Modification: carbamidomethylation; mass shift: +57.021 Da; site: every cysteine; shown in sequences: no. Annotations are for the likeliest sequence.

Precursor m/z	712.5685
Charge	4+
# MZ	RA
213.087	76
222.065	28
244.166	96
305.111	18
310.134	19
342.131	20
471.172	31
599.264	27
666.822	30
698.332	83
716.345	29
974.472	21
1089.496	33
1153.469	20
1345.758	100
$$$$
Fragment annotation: y2+ = 244.166, y8+ = 974.472, y9+ = 1089.496, y12++ = 666.822, b6+ = 716.345, b2-H2O+ = 213.087, b3-H2O+ = 342.131, b5-H2O+ = 599.264, b6-H2O+ = 698.332, int. PDEE = 471.172
Plausible peptides:
1) ETEKEVPDEEAEETAADEDDDKKPK | 60%
Neutral mass: 2846.245 Da

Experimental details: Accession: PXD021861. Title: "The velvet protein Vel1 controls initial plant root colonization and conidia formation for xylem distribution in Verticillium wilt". Material from Verticillium dahliae JR2 was analysed. Experimental condition: strain: JR2; material: mycelium; medium: potato dextrose medium; time: 72 h growth; extract: GFP-Trap affinity pull-down. The digestion used trypsin. The peptides were measured on Q Exactive HF. Fragment m/z values are singly charged equivalents where a charge could be assigned, and as recorded otherwise.